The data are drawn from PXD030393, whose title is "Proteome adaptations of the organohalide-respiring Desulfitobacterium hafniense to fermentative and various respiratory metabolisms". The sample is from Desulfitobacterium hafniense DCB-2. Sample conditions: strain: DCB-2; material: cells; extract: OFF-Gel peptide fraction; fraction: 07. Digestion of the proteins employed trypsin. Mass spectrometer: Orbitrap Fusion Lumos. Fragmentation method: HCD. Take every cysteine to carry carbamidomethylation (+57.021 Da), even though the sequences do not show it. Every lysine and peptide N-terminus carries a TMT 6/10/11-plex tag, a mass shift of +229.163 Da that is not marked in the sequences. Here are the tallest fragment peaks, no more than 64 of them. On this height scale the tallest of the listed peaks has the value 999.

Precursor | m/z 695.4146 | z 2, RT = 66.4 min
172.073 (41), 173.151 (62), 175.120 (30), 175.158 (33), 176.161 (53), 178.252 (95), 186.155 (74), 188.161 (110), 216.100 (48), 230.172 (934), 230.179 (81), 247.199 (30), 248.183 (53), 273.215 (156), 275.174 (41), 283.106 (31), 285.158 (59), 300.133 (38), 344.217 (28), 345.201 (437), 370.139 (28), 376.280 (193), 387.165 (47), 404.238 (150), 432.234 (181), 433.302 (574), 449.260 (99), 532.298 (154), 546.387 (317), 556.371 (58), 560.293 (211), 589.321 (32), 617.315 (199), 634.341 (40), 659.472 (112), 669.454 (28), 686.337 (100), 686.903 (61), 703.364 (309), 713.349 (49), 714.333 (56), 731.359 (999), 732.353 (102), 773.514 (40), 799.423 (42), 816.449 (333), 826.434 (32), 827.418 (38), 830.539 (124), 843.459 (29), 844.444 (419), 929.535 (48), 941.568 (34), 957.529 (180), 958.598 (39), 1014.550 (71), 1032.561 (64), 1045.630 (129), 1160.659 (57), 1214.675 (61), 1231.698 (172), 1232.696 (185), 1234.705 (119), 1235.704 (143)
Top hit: DSQGNIIGK, probability 0.99
Explained intensity: 75%
Source protein: Acyl-ACP thioesterase (Dhaf_3168, B8G1D8)
Residues: 96-104
Protein's organism: Desulfitobacterium hafniense
Measured neutral mass: 1388.815 Da
Peaks accounted for:
172.073 41 internal GN
173.151 62 ?
175.120 30 ?
175.158 33 ?
176.161 53 ?
178.252 95 ?
186.155 74 ?
188.161 110 ?
216.100 48 internal SQ
230.172 934 tag ion
230.179 81 ?
247.199 30 ?
248.183 53 ?
273.215 156 ?
275.174 41 ?
283.106 31 ?
285.158 59 internal GNI
300.133 38 internal QGN
344.217 28 ?
345.201 437 b1
370.139 28 ?
376.280 193 y1
387.165 47 internal SQGN
404.238 150 a2
432.234 181 b2
433.302 574 y2
449.260 99 ?
532.298 154 a3
546.387 317 y3
556.371 58 ?
560.293 211 b3
589.321 32 a4
617.315 199 b4
634.341 40 ?
659.472 112 y4
669.454 28 ?
686.337 100 ?
686.903 61 precursor-NH3²⁺
703.364 309 a5
713.349 49 b5-H2O
714.333 56 b5-NH3
731.359 999 b5
732.353 102 ?
773.514 40 y5
799.423 42 ?
816.449 333 a6
826.434 32 b6-H2O
827.418 38 b6-NH3
830.539 124 y6
843.459 29 ?
844.444 419 b6
929.535 48 a7
941.568 34 y7-NH3
957.529 180 b7
958.598 39 y7
1014.550 71 b8
1032.561 64 ?
1045.630 129 y8
1160.659 57 ?
1214.675 61 ?
1231.698 172 ?
1232.696 185 ?
1234.705 119 ?
1235.704 143 ?